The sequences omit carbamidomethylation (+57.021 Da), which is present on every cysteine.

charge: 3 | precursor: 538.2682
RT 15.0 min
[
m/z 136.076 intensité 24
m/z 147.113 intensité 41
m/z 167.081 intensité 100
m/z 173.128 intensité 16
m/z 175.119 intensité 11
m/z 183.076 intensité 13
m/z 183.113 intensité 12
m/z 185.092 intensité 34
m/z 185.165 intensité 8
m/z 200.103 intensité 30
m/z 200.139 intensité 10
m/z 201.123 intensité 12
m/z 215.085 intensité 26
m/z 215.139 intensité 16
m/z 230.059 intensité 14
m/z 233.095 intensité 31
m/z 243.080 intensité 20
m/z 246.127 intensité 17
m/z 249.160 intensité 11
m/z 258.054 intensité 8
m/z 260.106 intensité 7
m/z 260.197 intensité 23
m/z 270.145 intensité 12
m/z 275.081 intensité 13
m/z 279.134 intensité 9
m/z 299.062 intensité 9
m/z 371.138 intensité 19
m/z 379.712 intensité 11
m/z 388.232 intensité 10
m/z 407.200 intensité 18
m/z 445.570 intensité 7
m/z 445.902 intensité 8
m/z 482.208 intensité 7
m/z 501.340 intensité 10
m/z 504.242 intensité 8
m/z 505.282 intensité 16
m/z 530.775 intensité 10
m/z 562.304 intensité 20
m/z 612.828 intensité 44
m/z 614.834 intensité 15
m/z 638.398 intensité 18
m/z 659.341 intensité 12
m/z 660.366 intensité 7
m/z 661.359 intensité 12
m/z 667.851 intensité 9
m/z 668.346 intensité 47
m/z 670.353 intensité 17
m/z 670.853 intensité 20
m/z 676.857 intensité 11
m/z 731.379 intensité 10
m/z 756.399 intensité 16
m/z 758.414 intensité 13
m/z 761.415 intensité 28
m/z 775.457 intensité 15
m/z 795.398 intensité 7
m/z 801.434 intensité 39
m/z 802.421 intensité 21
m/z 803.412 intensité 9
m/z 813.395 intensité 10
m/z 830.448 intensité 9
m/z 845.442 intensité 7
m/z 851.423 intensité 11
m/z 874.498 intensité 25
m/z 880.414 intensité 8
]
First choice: EMQTNSFHHQLIK, 99%
Elemental formula: C70H109N21O21S
Monoisotopic mass: 1611.7828 Da
Matched intensity: 30%
Precursor neutral mass: 1611.783 Da
Labelled peaks: 147.113 y1; 233.095 a2; 243.080 b2-H2O; 260.197 y2; 371.138 b3-H2O; 388.232 y6++; 501.340 y4; 505.282 y8++; 562.304 y9++; 612.828 y10++; 638.398 y5; 667.851 y11-H2O++; 668.346 y11-NH3++; 676.857 y11++; 775.457 y6

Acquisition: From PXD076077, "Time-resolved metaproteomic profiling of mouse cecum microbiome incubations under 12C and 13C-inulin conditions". Peptides were generated by digestion with trypsin. Peptides were fragmented with HCD and the spectra were recorded on Orbitrap Fusion.